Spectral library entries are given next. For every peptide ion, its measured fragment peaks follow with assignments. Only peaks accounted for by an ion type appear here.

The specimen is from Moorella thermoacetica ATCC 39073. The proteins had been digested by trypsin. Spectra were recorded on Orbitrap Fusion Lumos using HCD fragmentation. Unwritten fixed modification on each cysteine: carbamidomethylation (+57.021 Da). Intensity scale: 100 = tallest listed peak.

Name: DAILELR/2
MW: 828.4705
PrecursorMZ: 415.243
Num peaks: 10
158.093 6 y1-NH3
159.077 33 a2
175.119 21 y1
187.071 16 b2
271.176 6 y2-NH3
288.203 37 y2
300.156 6 b3
417.246 32 y3
530.330 100 y4
643.415 46 y5
Confidence: firm

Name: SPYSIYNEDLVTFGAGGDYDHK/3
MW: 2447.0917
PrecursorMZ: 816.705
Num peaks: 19
110.071 24 immonium H
120.081 62 immonium F
129.103 47 y1-H2O
136.076 100 immonium Y
147.113 34 y1
185.093 24 b2
266.160 24 y2-H2O
284.170 29 y2
530.261 26 b5-H2O
562.264 29 y4
734.315 22 y6
791.330 50 y7
862.373 22 y8
901.390 23 y9-H2O
919.394 84 y9
1066.454 38 y10
1069.441 61 b9
1167.505 53 y11
1182.533 22 b10
Confidence: firm

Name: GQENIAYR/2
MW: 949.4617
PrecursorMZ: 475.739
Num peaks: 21
136.076 8 immonium Y
158.093 14 a2
169.061 36 b2-NH3
175.119 65 y1
186.087 33 b2
226.082 5 int(EN-H2O)
244.094 8 int(EN)
298.104 7 b3-NH3
321.155 11 y2-NH3
338.182 24 y2
339.167 4 int(ENI-H2O)
357.177 5 int(ENI)
392.193 8 y3-NH3
409.220 75 y3
438.221 6 y7-H2O++
522.304 28 y4
619.320 8 y5-NH3
636.347 52 y5
747.377 12 y6-H2O
748.363 8 y6-NH3
765.390 100 y6
Confidence: firm

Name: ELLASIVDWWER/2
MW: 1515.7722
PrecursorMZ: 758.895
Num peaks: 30
157.134 5 int(LA-CO)
159.092 9 immonium W
173.129 5 int(SI-CO)
175.119 23 y1
185.129 6 int(LA)
201.123 4 int(SI)
215.139 65 a2
225.124 11 b2-H2O
227.175 5 int(LL)
243.134 58 b2
254.151 10 int(LAS-H2O)
272.160 6 int(LAS)
304.162 9 y2
338.208 26 b3-H2O
356.219 20 b3
409.249 5 b4-H2O
427.256 4 b4
473.213 6 y3-NH3
490.241 12 y3
496.277 9 b5-H2O
659.293 4 y4-NH3
676.321 70 y4
791.348 43 y5
890.417 79 y6
1003.501 38 y7
1072.513 4 y8-H2O
1090.533 100 y8
1143.561 7 y9-H2O
1161.571 85 y9
1274.654 33 y10
Confidence: firm